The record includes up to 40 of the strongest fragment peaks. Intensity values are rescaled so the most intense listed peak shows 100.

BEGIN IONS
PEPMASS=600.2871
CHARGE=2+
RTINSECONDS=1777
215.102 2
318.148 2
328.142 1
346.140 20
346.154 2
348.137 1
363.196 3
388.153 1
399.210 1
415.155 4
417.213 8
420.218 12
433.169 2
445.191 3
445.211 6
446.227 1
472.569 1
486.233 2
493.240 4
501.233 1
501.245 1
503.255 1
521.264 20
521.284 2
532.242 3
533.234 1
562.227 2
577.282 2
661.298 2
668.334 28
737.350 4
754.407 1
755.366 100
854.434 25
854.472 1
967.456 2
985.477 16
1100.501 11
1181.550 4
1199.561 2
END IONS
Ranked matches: {"VDMVSFTGSTR": "confident"}
Elemental formula: C50H82N14O18S | Calculated mass: 1198.5652 Da | Bonds covered: 8 of 10 | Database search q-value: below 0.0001 | Taxon: Caulobacter vibrioides | Cleavage: one end was not made by the enzyme | Order not shown by the fragments: S9-R11
Peak annotations: 755.366: y7; 668.334: y6; 854.434: y8; 346.140: b3; 521.264: y5; 985.477: y9; 420.218: y4; 1100.501: y10; 417.213: a4; 445.211: b4; 737.350: y7-H2O; 493.240: y9++; 532.242: b5; 363.196: y3; 967.456: y9-H2O; 215.102: b2; 318.148: a3; 1199.561: parent; 661.298: b6-H2O; 503.255: y5-H2O

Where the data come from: Species sampled: Caulobacter vibrioides NA1000. Sample conditions: strain: NA1000; medium: PYE. The digesting enzyme was trypsin. MS/MS acquired on timsTOF Pro.